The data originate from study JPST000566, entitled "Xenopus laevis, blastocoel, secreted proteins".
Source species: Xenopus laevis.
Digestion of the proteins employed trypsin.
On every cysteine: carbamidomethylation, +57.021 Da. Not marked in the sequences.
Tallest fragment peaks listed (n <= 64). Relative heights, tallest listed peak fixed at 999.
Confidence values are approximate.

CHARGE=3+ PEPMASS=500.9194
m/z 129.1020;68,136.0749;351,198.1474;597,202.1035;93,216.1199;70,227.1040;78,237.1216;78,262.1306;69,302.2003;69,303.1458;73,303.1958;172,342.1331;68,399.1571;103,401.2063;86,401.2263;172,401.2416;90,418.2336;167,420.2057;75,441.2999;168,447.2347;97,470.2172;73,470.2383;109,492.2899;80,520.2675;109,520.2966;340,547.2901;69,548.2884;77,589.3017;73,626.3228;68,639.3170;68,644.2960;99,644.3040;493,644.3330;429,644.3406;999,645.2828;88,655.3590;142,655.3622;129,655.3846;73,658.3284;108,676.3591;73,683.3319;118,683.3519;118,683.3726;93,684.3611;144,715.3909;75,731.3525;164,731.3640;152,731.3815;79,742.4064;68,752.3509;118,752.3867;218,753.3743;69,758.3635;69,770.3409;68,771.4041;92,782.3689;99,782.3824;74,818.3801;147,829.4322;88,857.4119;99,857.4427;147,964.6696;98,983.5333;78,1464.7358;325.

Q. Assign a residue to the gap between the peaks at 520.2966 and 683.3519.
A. A difference of 163.0553 is observed; it matches tyrosine (Y), residue mass 163.0633.

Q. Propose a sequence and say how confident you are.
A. YRVTYSSPEDGVK
Posterior probability: 99%

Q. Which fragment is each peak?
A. 644.3330 y6, 136.0749 Y immonium, 520.2966 b4, 752.3867 b6-H2O, 303.1958 y3, 401.2263 b3-H2O, 418.2336 y4, 731.3525 y7, 818.3801 y8, 655.3590 a5, 683.3519 b5, 399.1571 internal PEDG, 857.4119 b7, 829.4322 a7, 401.2063 y4-NH3, 492.2899 a4, 420.2057 b7-H2O 2+, 303.1458 b2-NH3, 753.3743 b6-NH3, 547.2901 y5, 626.3228 y6-H2O, 129.1020 y1-H2O, 342.1331 internal PED